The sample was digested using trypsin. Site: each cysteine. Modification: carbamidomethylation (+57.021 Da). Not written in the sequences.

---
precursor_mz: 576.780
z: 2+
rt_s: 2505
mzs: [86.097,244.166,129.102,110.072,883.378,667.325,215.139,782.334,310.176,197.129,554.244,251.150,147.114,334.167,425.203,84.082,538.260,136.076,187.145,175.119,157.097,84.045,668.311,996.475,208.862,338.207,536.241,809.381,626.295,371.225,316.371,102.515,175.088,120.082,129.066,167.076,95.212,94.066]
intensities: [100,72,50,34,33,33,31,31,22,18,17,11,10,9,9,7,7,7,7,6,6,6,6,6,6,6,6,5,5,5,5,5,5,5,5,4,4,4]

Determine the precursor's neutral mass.
The expression (m/z − 1.00728) × 2 evaluates to 1151.545 Da.

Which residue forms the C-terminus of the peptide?
Residue: arginine (R).

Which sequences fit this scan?
GVITN(deam)EEAYR - 0.95

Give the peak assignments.
immonium E-H2O = 84.045; immonium L/I = 86.097; a2 = 129.102; immonium Y = 136.076; b2 = 157.097; y1 = 175.119; int. IT-CO = 187.145; int. IT-H2O = 197.129; int. IT = 215.139; b4 = 371.225; y4 = 538.260; y6 = 782.334; y7 = 883.378; y8 = 996.475

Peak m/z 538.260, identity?
For m/z 538.260, the assignment is y4: the last 4 residues (EAYR), charge 1+.

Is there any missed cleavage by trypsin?
Zero missed sites.